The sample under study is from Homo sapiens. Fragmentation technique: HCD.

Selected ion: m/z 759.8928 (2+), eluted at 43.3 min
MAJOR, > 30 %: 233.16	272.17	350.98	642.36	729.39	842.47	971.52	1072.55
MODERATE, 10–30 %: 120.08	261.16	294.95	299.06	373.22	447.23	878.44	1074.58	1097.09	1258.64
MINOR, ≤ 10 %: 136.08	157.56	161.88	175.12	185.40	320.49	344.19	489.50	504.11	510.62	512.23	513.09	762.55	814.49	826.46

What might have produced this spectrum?
LFGETELSPTATPR
ID confidence: 99%
Also possible: nothing close

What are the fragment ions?
729.39 -> y7, 642.36 -> y6, 842.47 -> y8, 1072.55 -> y10, 272.17 -> y2, 233.16 -> a2, 971.52 -> y9, 120.08 -> imm. F, 1258.64 -> y12, 261.16 -> b2, 373.22 -> y3, 447.23 -> b4, 175.12 -> y1